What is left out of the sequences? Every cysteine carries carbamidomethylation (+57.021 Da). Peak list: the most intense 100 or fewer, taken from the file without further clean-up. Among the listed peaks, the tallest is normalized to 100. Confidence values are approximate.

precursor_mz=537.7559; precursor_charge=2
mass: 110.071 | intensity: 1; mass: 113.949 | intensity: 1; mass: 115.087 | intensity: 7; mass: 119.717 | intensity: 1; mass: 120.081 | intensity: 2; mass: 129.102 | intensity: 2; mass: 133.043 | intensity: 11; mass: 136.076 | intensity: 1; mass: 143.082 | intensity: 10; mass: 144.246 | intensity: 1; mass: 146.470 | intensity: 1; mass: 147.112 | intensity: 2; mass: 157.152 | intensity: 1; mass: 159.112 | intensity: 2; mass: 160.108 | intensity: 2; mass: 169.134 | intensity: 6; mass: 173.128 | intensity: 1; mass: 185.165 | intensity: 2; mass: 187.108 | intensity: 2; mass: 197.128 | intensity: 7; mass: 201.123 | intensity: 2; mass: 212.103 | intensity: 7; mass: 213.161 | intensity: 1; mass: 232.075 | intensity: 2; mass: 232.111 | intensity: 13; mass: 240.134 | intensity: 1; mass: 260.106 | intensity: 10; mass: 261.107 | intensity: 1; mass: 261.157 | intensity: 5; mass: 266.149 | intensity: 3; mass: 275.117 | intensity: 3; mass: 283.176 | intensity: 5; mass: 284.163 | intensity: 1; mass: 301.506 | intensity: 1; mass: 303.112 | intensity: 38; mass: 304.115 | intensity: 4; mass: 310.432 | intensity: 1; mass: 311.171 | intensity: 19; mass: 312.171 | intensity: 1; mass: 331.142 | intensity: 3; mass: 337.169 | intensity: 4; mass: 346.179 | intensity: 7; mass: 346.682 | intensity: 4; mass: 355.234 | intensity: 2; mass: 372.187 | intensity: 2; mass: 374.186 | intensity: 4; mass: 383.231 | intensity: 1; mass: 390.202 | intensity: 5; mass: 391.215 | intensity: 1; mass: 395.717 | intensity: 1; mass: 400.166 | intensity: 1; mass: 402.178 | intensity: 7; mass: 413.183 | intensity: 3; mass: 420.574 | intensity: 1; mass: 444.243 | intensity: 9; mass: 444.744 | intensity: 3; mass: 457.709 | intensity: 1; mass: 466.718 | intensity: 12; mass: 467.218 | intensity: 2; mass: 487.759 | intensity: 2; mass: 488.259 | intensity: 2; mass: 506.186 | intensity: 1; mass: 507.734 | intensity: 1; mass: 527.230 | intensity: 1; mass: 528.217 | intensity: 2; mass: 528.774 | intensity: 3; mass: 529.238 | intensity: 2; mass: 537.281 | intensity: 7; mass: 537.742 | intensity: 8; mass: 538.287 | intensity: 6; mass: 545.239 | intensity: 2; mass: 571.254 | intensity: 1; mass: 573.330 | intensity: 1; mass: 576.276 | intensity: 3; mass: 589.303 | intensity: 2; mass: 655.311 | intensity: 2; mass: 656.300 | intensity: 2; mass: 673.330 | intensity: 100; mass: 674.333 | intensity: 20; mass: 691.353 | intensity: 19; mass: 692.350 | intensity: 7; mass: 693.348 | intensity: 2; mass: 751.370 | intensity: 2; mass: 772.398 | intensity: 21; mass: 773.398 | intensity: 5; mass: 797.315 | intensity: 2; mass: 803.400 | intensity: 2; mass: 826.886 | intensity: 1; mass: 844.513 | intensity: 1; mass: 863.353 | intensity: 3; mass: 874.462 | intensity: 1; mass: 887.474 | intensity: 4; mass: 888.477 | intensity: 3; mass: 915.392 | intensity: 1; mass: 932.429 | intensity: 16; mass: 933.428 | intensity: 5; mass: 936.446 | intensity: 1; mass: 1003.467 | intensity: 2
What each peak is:
mz,ion
147.112,y1
261.157,y2
390.202,y3
576.276,y4
673.330,y5
337.169,y5^2+
772.398,y6
932.429,y7
466.718,y7^2+
1003.467,y8
143.082,b2
303.112,b3
402.178,b4
129.102,y1-H2O
372.187,y3-H2O
656.300,y5-NH3
457.709,y7-H2O^2+
115.087,a2
275.117,a3
374.186,a4
529.238,p-NH3^2+
169.134,internal VP-CO
197.128,internal VP
232.075,internal AC
232.111,internal CV-CO
260.106,internal CV
331.142,internal ACV
413.183,internal PWE
133.043,imm. C(cam)
261.107,internal CV isotope
304.115,b3 isotope
467.218,y7^2+ isotope
674.333,y5 isotope
773.398,y6 isotope
933.428,y7 isotope
Candidate: AACVPWENK, probability 99%
PTMs: only the fixed ones | Chemical formula: C47H71N13O14S | Error: +0.8 ppm | Explained intensity: 65% | Bonds covered: 8 of 8

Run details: Recorded for this sample: run type: standard. The fragments were produced by HCD. Sample: chemically synthesised peptides.